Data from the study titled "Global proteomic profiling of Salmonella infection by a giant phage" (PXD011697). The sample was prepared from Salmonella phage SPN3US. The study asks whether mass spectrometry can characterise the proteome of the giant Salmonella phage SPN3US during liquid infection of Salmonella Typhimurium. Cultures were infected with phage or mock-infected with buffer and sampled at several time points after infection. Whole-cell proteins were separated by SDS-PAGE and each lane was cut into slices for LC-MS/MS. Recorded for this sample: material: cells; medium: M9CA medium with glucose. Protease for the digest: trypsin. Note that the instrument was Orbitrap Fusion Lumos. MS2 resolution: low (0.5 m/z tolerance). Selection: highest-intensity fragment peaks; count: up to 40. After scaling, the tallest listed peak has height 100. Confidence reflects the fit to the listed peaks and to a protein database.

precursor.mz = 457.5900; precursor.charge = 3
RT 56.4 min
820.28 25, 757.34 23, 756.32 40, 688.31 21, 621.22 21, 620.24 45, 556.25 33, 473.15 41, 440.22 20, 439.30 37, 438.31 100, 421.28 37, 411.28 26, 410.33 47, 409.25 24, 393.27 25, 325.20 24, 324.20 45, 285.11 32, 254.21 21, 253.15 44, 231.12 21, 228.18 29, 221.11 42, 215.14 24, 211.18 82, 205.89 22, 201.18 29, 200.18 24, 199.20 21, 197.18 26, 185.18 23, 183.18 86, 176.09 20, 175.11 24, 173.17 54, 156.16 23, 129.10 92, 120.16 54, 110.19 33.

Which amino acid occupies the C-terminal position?
Residue: leucine or isoleucine (L/I).

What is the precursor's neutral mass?
First m/z − 1.00728, then × 3: 1369.748 Da.

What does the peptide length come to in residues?
12 residues in total.

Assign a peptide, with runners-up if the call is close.
- KVPIISLM(+15.99)HM(+15.99)GL - firm

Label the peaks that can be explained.
110.19 → imm(H)
200.18 → a(2)
211.18 → b(2)-NH3
228.18 → b(2)
421.28 → b(4)-NH3
438.31 → b(4)
439.30 → b(4) 13C
473.15 → y(4)
620.24 → y(5)
621.22 → y(5) 13C
820.28 → y(7)

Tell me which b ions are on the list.
b2 and b4.